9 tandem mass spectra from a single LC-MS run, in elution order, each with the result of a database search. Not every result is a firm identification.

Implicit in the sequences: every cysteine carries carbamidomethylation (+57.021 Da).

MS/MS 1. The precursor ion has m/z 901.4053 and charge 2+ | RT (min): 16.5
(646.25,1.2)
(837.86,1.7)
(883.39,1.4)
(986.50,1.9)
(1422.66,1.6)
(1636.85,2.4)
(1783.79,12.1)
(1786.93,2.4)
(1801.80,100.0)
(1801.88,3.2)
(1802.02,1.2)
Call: EYSHEEHDEEIRTK (prob. 60%)
Assigned peaks:
(646.25,1.2) = b5
(837.86,1.7) = none
(883.39,1.4) = none
(986.50,1.9) = none
(1422.66,1.6) = y11
(1636.85,2.4) = none
(1783.79,12.1) = none
(1786.93,2.4) = none
(1801.80,100.0) = prec
(1801.88,3.2) = none
(1802.02,1.2) = none

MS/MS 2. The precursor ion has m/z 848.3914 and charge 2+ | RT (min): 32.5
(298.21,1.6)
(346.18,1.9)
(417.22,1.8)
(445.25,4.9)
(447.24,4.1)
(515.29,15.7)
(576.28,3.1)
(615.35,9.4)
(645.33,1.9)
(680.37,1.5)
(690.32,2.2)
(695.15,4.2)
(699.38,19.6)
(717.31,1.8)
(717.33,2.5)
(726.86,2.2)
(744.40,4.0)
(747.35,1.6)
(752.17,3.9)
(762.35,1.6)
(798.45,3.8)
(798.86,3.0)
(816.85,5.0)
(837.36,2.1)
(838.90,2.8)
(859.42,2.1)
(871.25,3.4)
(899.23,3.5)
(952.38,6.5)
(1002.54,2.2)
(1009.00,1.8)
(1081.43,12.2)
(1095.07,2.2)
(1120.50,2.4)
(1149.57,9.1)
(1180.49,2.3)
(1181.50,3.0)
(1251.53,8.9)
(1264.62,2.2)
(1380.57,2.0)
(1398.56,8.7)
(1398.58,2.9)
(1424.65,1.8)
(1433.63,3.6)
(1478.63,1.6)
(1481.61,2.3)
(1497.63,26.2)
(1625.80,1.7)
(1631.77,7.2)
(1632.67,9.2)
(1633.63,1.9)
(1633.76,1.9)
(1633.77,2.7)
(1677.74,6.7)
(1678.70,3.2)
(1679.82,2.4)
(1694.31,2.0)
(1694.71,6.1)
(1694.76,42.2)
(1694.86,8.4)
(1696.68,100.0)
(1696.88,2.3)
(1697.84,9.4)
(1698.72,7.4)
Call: VVVM(ox)AVEDM(ox)NEWNK (prob. 99%)
Modified residues: oxidation on M4 and oxidation on M9
Mass error: +2.3 ppm
Bond coverage: 11 of 13
Species: Chryseobacterium nematophagum
Assigned peaks:
(298.21,1.6) = b3
(346.18,1.9) = VVM(ox) internal
(417.22,1.8) = VVM(ox)A internal
(445.25,4.9) = b4
(447.24,4.1) = y3
(515.29,15.7) = none
(576.28,3.1) = y4
(615.35,9.4) = b6
(645.33,1.9) = none
(680.37,1.5) = none
(690.32,2.2) = y5
(695.15,4.2) = none
(699.38,19.6) = none
(717.31,1.8) = none
(717.33,2.5) = none
(726.86,2.2) = none
(744.40,4.0) = b7
(747.35,1.6) = none
(752.17,3.9) = none
(762.35,1.6) = none
(798.45,3.8) = none
(798.86,3.0) = y13++
(816.85,5.0) = none
(837.36,2.1) = y6
(838.90,2.8) = none
(859.42,2.1) = b8
(871.25,3.4) = none
(899.23,3.5) = none
(952.38,6.5) = y7
(1002.54,2.2) = none
(1009.00,1.8) = none
(1081.43,12.2) = y8
(1095.07,2.2) = none
(1120.50,2.4) = b10
(1149.57,9.1) = none
(1180.49,2.3) = y9
(1181.50,3.0) = y9 isotope
(1251.53,8.9) = y10
(1264.62,2.2) = none
(1380.57,2.0) = y11-H2O
(1398.56,8.7) = y11
(1398.58,2.9) = none
(1424.65,1.8) = none
(1433.63,3.6) = y12-CH4SO
(1478.63,1.6) = none
(1481.61,2.3) = none
(1497.63,26.2) = y12
(1625.80,1.7) = none
(1631.77,7.2) = none
(1632.67,9.2) = none
(1633.63,1.9) = none
(1633.76,1.9) = none
(1633.77,2.7) = none
(1677.74,6.7) = none
(1678.70,3.2) = none
(1679.82,2.4) = none
(1694.31,2.0) = none
(1694.71,6.1) = none
(1694.76,42.2) = none
(1694.86,8.4) = none
(1696.68,100.0) = none
(1696.88,2.3) = none
(1697.84,9.4) = none
(1698.72,7.4) = none

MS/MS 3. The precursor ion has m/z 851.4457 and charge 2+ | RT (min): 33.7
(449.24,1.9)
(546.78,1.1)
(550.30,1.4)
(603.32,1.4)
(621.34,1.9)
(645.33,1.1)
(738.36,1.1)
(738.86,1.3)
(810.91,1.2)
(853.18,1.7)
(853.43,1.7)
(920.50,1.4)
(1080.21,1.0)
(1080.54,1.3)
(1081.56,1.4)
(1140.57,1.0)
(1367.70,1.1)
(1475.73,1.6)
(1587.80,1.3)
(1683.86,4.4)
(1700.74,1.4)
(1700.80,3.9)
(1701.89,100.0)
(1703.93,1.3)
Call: LLGEHAYDIQINSTK (prob. 90%)
Modified residues: none
Mass error: +2.1 ppm
Bond coverage: 7 of 14
Species: Chryseobacterium nematophagum
Assigned peaks:
(449.24,1.9) = y4
(546.78,1.1) = none
(550.30,1.4) = b5
(603.32,1.4) = b6-H2O
(621.34,1.9) = b6
(645.33,1.1) = y11++
(738.36,1.1) = y13++
(738.86,1.3) = y13++ isotope
(810.91,1.2) = none
(853.18,1.7) = none
(853.43,1.7) = none
(920.50,1.4) = none
(1080.21,1.0) = none
(1080.54,1.3) = none
(1081.56,1.4) = y9
(1140.57,1.0) = b10
(1367.70,1.1) = b12
(1475.73,1.6) = y13
(1587.80,1.3) = none
(1683.86,4.4) = none
(1700.74,1.4) = none
(1700.80,3.9) = none
(1701.89,100.0) = prec
(1703.93,1.3) = none

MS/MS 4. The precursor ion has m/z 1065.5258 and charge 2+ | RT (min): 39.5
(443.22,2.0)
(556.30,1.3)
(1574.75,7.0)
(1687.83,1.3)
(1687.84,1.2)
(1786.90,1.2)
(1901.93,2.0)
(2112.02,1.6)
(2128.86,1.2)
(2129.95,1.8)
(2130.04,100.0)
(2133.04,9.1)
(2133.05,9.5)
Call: IDDVIPSHQITLETDYDR (prob. 60%)
Assigned peaks:
(443.22,2.0) = b4
(556.30,1.3) = b5
(1574.75,7.0) = y13
(1687.83,1.3) = y14
(1687.84,1.2) = none
(1786.90,1.2) = y15
(1901.93,2.0) = y16
(2112.02,1.6) = none
(2128.86,1.2) = none
(2129.95,1.8) = none
(2130.04,100.0) = prec
(2133.04,9.1) = none
(2133.05,9.5) = none

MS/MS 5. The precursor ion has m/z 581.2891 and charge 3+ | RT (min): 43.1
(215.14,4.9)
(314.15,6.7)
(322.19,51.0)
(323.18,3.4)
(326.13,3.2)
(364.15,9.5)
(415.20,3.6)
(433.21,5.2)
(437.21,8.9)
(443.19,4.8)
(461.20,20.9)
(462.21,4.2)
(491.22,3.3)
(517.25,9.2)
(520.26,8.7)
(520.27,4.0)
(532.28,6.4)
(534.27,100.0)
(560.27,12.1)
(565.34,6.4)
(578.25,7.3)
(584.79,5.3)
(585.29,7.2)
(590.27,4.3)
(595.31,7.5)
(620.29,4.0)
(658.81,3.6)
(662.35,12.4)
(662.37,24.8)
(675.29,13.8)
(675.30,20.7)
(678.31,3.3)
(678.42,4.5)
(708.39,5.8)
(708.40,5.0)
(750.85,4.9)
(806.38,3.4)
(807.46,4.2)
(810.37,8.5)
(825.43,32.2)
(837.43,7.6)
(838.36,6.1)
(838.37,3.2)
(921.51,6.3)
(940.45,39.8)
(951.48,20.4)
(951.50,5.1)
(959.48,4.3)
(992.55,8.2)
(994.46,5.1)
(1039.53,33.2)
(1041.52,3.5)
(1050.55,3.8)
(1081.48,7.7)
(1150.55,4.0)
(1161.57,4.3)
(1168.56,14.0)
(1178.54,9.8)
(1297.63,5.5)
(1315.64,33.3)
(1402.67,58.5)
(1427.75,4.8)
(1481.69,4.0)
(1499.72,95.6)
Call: EIPSFEVDYKPDFR (prob. 99%)
Modified residues: none
Mass error: +5.5 ppm
Bond coverage: 11 of 13
Assigned peaks:
(215.14,4.9) = a2
(314.15,6.7) = none
(322.19,51.0) = y2
(323.18,3.4) = none
(326.13,3.2) = none
(364.15,9.5) = SFE internal
(415.20,3.6) = none
(433.21,5.2) = none
(437.21,8.9) = y3
(443.19,4.8) = none
(461.20,20.9) = PSFE internal
(462.21,4.2) = y7-NH3++
(491.22,3.3) = none
(517.25,9.2) = y4-NH3
(520.26,8.7) = y8++
(520.27,4.0) = none
(532.28,6.4) = none
(534.27,100.0) = y4
(560.27,12.1) = PSFEV internal
(565.34,6.4) = none
(578.25,7.3) = none
(584.79,5.3) = y9++
(585.29,7.2) = y9++ isotope
(590.27,4.3) = none
(595.31,7.5) = none
(620.29,4.0) = none
(658.81,3.6) = none
(662.35,12.4) = none
(662.37,24.8) = y5
(675.29,13.8) = none
(675.30,20.7) = PSFEVD internal
(678.31,3.3) = none
(678.42,4.5) = none
(708.39,5.8) = none
(708.40,5.0) = none
(750.85,4.9) = none
(806.38,3.4) = none
(807.46,4.2) = none
(810.37,8.5) = none
(825.43,32.2) = y6
(837.43,7.6) = none
(838.36,6.1) = none
(838.37,3.2) = none
(921.51,6.3) = none
(940.45,39.8) = y7
(951.48,20.4) = none
(951.50,5.1) = none
(959.48,4.3) = none
(992.55,8.2) = none
(994.46,5.1) = none
(1039.53,33.2) = y8
(1041.52,3.5) = none
(1050.55,3.8) = none
(1081.48,7.7) = none
(1150.55,4.0) = y9-H2O
(1161.57,4.3) = none
(1168.56,14.0) = y9
(1178.54,9.8) = none
(1297.63,5.5) = y10-H2O
(1315.64,33.3) = y10
(1402.67,58.5) = y11
(1427.75,4.8) = none
(1481.69,4.0) = y12-H2O
(1499.72,95.6) = y12
Probable co-eluting peptide: GLANEIIFSAK (2+, m/z 581.83): y5 565.34, y6 678.42, y8 921.51, y9 992.55

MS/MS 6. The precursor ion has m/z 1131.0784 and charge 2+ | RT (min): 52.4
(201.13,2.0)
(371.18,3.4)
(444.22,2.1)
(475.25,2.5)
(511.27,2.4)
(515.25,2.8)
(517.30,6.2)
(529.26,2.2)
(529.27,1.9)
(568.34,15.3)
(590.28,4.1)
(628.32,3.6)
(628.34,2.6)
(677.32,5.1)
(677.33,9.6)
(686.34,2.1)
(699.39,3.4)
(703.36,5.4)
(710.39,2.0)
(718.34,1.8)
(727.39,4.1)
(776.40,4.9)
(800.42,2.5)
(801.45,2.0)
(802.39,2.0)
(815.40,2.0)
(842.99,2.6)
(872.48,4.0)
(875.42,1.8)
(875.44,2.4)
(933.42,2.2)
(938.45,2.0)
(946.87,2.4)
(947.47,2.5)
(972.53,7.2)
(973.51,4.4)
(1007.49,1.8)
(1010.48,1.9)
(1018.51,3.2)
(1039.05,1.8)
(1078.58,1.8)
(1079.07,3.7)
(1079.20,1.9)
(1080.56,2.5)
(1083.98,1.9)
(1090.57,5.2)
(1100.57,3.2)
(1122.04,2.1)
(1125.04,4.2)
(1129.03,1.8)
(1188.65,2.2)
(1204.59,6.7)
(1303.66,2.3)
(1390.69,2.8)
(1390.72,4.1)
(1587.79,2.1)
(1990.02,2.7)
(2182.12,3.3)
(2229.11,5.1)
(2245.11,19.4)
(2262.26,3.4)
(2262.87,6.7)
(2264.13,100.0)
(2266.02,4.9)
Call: FIDVDIENETLTATMPVQPK (prob. 90%)
Modified residues: none
Mass error: +5.5 ppm
Bond coverage: 8 of 19
Assigned peaks:
(201.13,2.0) = none
(371.18,3.4) = none
(444.22,2.1) = none
(475.25,2.5) = b4
(511.27,2.4) = none
(515.25,2.8) = none
(517.30,6.2) = none
(529.26,2.2) = none
(529.27,1.9) = none
(568.34,15.3) = y5
(590.28,4.1) = b5
(628.32,3.6) = none
(628.34,2.6) = none
(677.32,5.1) = none
(677.33,9.6) = none
(686.34,2.1) = none
(699.39,3.4) = y6
(703.36,5.4) = b6
(710.39,2.0) = none
(718.34,1.8) = none
(727.39,4.1) = none
(776.40,4.9) = none
(800.42,2.5) = y7
(801.45,2.0) = none
(802.39,2.0) = none
(815.40,2.0) = none
(842.99,2.6) = none
(872.48,4.0) = none
(875.42,1.8) = none
(875.44,2.4) = none
(933.42,2.2) = none
(938.45,2.0) = none
(946.87,2.4) = none
(947.47,2.5) = none
(972.53,7.2) = y9
(973.51,4.4) = none
(1007.49,1.8) = none
(1010.48,1.9) = none
(1018.51,3.2) = none
(1039.05,1.8) = none
(1078.58,1.8) = none
(1079.07,3.7) = none
(1079.20,1.9) = none
(1080.56,2.5) = none
(1083.98,1.9) = none
(1090.57,5.2) = none
(1100.57,3.2) = none
(1122.04,2.1) = none
(1125.04,4.2) = none
(1129.03,1.8) = none
(1188.65,2.2) = none
(1204.59,6.7) = none
(1303.66,2.3) = none
(1390.69,2.8) = b12
(1390.72,4.1) = none
(1587.79,2.1) = none
(1990.02,2.7) = none
(2182.12,3.3) = none
(2229.11,5.1) = none
(2245.11,19.4) = none
(2262.26,3.4) = none
(2262.87,6.7) = none
(2264.13,100.0) = none
(2266.02,4.9) = none

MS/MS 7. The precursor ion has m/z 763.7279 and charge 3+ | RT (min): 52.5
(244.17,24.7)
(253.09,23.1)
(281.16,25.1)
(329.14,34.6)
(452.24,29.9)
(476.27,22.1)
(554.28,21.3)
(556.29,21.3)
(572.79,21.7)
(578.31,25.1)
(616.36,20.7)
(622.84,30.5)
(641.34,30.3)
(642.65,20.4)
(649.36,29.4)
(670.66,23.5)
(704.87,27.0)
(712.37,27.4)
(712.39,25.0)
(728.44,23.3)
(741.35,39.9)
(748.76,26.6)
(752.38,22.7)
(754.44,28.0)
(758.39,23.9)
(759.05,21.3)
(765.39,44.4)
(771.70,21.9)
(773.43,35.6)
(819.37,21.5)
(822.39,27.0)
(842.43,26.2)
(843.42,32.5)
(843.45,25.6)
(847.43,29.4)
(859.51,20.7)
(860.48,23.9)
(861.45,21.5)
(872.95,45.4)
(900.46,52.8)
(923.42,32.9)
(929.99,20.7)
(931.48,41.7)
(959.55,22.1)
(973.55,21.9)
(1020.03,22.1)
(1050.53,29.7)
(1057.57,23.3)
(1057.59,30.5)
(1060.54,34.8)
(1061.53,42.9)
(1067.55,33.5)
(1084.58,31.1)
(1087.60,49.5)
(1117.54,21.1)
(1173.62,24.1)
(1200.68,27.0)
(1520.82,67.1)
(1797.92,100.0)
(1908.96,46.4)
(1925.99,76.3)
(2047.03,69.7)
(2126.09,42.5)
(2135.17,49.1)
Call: YSLQNYLYAIEASNIAGKDR (prob. 99%)
Modified residues: none
Mass error: +7.9 ppm
Bond coverage: 11 of 19
Assigned peaks:
(244.17,24.7) = none
(253.09,23.1) = none
(281.16,25.1) = none
(329.14,34.6) = none
(452.24,29.9) = none
(476.27,22.1) = none
(554.28,21.3) = none
(556.29,21.3) = none
(572.79,21.7) = none
(578.31,25.1) = y11-H2O++
(616.36,20.7) = none
(622.84,30.5) = y12++
(641.34,30.3) = none
(642.65,20.4) = none
(649.36,29.4) = none
(670.66,23.5) = none
(704.87,27.0) = none
(712.37,27.4) = none
(712.39,25.0) = none
(728.44,23.3) = none
(741.35,39.9) = none
(748.76,26.6) = none
(752.38,22.7) = none
(754.44,28.0) = none
(758.39,23.9) = none
(759.05,21.3) = none
(765.39,44.4) = none
(771.70,21.9) = none
(773.43,35.6) = y7
(819.37,21.5) = none
(822.39,27.0) = none
(842.43,26.2) = y15++
(843.42,32.5) = y8-NH3
(843.45,25.6) = none
(847.43,29.4) = none
(859.51,20.7) = none
(860.48,23.9) = none
(861.45,21.5) = none
(872.95,45.4) = none
(900.46,52.8) = none
(923.42,32.9) = none
(929.99,20.7) = none
(931.48,41.7) = y9
(959.55,22.1) = none
(973.55,21.9) = none
(1020.03,22.1) = y18++
(1050.53,29.7) = none
(1057.57,23.3) = none
(1057.59,30.5) = none
(1060.54,34.8) = y10
(1061.53,42.9) = none
(1067.55,33.5) = none
(1084.58,31.1) = none
(1087.60,49.5) = none
(1117.54,21.1) = none
(1173.62,24.1) = y11
(1200.68,27.0) = none
(1520.82,67.1) = y14
(1797.92,100.0) = y16
(1908.96,46.4) = y17-NH3
(1925.99,76.3) = y17
(2047.03,69.7) = none
(2126.09,42.5) = y19
(2135.17,49.1) = none

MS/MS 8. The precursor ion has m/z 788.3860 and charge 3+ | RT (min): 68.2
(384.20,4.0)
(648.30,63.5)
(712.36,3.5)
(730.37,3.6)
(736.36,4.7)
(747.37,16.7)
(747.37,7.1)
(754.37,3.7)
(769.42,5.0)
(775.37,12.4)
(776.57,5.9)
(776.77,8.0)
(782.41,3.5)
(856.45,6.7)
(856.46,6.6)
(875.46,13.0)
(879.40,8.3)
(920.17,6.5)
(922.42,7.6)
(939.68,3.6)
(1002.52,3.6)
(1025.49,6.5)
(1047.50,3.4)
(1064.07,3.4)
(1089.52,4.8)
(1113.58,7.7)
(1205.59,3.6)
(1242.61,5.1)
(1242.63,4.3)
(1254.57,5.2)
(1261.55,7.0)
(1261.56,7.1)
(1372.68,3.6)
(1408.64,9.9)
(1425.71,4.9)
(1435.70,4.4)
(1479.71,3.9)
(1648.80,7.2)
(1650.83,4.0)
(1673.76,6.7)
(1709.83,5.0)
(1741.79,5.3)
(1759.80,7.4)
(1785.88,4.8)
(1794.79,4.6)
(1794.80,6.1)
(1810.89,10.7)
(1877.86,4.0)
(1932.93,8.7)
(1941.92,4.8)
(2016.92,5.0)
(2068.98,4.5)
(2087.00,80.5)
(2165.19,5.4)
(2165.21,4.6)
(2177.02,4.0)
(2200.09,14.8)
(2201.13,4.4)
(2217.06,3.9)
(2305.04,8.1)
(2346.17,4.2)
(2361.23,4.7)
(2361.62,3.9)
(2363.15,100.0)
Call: YIFETHFHADFVSGHLDLSK (prob. 99%)
Modified residues: none
Mass error: -0.9 ppm
Bond coverage: 11 of 19
Assigned peaks:
(384.20,4.0) = none
(648.30,63.5) = none
(712.36,3.5) = none
(730.37,3.6) = none
(736.36,4.7) = none
(747.37,16.7) = none
(747.37,7.1) = none
(754.37,3.7) = b12++
(769.42,5.0) = y7
(775.37,12.4) = none
(776.57,5.9) = none
(776.77,8.0) = none
(782.41,3.5) = none
(856.45,6.7) = none
(856.46,6.6) = y8
(875.46,13.0) = none
(879.40,8.3) = none
(920.17,6.5) = none
(922.42,7.6) = none
(939.68,3.6) = none
(1002.52,3.6) = none
(1025.49,6.5) = none
(1047.50,3.4) = none
(1064.07,3.4) = none
(1089.52,4.8) = none
(1113.58,7.7) = none
(1205.59,3.6) = none
(1242.61,5.1) = none
(1242.63,4.3) = none
(1254.57,5.2) = none
(1261.55,7.0) = none
(1261.56,7.1) = b10
(1372.68,3.6) = none
(1408.64,9.9) = b11
(1425.71,4.9) = y13
(1435.70,4.4) = none
(1479.71,3.9) = none
(1648.80,7.2) = none
(1650.83,4.0) = none
(1673.76,6.7) = none
(1709.83,5.0) = y15
(1741.79,5.3) = none
(1759.80,7.4) = none
(1785.88,4.8) = none
(1794.79,4.6) = none
(1794.80,6.1) = none
(1810.89,10.7) = y16
(1877.86,4.0) = none
(1932.93,8.7) = none
(1941.92,4.8) = none
(2016.92,5.0) = b17
(2068.98,4.5) = y18-H2O
(2087.00,80.5) = y18
(2165.19,5.4) = none
(2165.21,4.6) = none
(2177.02,4.0) = none
(2200.09,14.8) = y19
(2201.13,4.4) = none
(2217.06,3.9) = b19
(2305.04,8.1) = none
(2346.17,4.2) = none
(2361.23,4.7) = none
(2361.62,3.9) = none
(2363.15,100.0) = prec

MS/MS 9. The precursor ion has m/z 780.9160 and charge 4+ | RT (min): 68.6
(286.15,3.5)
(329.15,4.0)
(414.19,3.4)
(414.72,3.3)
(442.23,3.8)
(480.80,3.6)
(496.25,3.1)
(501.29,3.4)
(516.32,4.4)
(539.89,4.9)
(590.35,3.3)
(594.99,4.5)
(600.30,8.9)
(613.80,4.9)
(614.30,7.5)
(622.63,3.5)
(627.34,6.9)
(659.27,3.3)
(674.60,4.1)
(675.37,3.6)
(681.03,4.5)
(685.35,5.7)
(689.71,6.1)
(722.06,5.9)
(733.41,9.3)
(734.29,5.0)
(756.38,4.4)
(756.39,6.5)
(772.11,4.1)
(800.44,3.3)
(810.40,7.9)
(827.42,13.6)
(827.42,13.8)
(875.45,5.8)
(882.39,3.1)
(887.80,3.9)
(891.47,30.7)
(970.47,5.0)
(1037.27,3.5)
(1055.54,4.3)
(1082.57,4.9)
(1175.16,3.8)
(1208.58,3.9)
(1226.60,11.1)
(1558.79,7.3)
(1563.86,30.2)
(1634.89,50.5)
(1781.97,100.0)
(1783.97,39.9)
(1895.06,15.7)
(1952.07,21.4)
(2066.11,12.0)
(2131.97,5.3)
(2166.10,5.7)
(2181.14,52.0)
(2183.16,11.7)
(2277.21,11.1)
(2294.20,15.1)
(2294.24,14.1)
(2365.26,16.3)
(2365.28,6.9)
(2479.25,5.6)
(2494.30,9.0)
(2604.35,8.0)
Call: NISLAQEAIDNGIFAVMIRPDYVSDIKK (prob. 90%)
Modified residues: none
Mass error: +0.8 ppm
Bond coverage: 11 of 27
Species: Chryseobacterium nematophagum
Assigned peaks:
(286.15,3.5) = none
(329.15,4.0) = none
(414.19,3.4) = none
(414.72,3.3) = none
(442.23,3.8) = LAQE internal
(480.80,3.6) = none
(496.25,3.1) = none
(501.29,3.4) = none
(516.32,4.4) = none
(539.89,4.9) = none
(590.35,3.3) = y5
(594.99,4.5) = none
(600.30,8.9) = none
(613.80,4.9) = none
(614.30,7.5) = none
(622.63,3.5) = none
(627.34,6.9) = b6
(659.27,3.3) = none
(674.60,4.1) = none
(675.37,3.6) = none
(681.03,4.5) = none
(685.35,5.7) = none
(689.71,6.1) = none
(722.06,5.9) = none
(733.41,9.3) = none
(734.29,5.0) = none
(756.38,4.4) = none
(756.39,6.5) = b7
(772.11,4.1) = none
(800.44,3.3) = none
(810.40,7.9) = b8-NH3
(827.42,13.6) = none
(827.42,13.8) = b8
(875.45,5.8) = none
(882.39,3.1) = none
(887.80,3.9) = none
(891.47,30.7) = y15++
(970.47,5.0) = none
(1037.27,3.5) = none
(1055.54,4.3) = b10
(1082.57,4.9) = y19-NH3++
(1175.16,3.8) = none
(1208.58,3.9) = b12-H2O
(1226.60,11.1) = b12
(1558.79,7.3) = none
(1563.86,30.2) = y13
(1634.89,50.5) = y14
(1781.97,100.0) = y15
(1783.97,39.9) = none
(1895.06,15.7) = y16
(1952.07,21.4) = y17
(2066.11,12.0) = y18
(2131.97,5.3) = none
(2166.10,5.7) = none
(2181.14,52.0) = y19
(2183.16,11.7) = none
(2277.21,11.1) = y20-NH3
(2294.20,15.1) = none
(2294.24,14.1) = y20
(2365.26,16.3) = y21
(2365.28,6.9) = none
(2479.25,5.6) = none
(2494.30,9.0) = y22
(2604.35,8.0) = y23-H2O

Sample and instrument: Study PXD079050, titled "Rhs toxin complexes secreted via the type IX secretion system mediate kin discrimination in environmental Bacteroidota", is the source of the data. The sample was taken from Chryseobacterium nematophagum. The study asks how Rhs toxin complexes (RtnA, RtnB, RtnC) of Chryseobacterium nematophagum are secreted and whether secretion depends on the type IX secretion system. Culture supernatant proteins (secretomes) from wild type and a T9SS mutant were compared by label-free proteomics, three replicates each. The sample: material: culture supernatant (secreted proteins); time: overnight culture; extract: TCA precipitation. Protein cleavage by trypsin. MS used: timsTOF HT.